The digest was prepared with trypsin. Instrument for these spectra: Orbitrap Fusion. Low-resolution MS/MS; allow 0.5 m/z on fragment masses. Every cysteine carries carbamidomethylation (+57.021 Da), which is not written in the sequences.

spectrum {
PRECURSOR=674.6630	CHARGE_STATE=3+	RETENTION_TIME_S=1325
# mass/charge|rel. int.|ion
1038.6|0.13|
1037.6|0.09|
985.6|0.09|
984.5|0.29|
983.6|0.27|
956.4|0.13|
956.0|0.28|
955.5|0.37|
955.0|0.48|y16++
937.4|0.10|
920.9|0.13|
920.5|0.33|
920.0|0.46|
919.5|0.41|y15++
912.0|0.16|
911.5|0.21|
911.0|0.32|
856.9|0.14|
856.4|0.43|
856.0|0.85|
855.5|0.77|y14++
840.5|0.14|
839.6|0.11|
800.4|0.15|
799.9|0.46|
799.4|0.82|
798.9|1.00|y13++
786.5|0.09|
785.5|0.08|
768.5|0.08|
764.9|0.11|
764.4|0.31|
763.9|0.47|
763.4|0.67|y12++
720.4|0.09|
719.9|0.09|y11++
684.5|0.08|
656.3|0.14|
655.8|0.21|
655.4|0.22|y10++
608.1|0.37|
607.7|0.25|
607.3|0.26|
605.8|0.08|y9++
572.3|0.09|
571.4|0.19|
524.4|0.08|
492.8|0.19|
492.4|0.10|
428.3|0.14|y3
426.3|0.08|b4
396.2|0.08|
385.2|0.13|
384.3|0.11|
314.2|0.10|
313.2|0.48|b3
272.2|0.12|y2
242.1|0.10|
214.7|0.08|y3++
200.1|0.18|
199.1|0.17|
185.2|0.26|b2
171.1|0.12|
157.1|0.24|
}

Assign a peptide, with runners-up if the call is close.
IAQLASEVCQEYSDRPR
Confidence: 99%

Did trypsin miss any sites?
No missed sites.

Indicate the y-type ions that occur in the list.
y2, y3, y9, y10, y11, y12, y13, y14, y15 and y16.